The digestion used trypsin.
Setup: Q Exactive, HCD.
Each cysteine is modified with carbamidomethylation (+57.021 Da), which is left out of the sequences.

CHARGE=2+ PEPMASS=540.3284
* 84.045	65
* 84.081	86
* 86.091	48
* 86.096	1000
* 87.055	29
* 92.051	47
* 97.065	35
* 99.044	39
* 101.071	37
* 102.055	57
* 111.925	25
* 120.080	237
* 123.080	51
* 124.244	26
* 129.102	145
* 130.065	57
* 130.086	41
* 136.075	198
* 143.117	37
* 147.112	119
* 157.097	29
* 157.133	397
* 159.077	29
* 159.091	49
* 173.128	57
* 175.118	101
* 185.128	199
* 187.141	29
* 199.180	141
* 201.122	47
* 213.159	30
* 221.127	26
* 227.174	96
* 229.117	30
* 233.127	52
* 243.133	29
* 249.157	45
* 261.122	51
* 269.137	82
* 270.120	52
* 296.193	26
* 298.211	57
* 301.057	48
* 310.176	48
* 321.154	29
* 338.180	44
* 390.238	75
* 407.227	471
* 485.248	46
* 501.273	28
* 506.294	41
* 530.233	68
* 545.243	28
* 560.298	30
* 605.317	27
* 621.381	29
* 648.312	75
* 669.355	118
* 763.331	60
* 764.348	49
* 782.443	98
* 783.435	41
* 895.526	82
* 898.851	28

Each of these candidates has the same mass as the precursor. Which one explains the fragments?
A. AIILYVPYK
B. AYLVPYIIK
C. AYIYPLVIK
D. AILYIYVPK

Answer: A

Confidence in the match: confident
Explained peaks: imm K-NH3 84.081, imm L/I 86.096, y1-H2O 129.102, y1-NH3 130.086, imm Y 136.075, y1 147.112, a2 157.133, b2 185.128, II-CO internal 199.180, II internal 227.174, PY-CO internal 233.127, PY internal 261.122, b3 298.211, y2 310.176, ILY internal 390.238, y3 407.227, y4 506.294, y5 669.355, y6 782.443, y7 895.526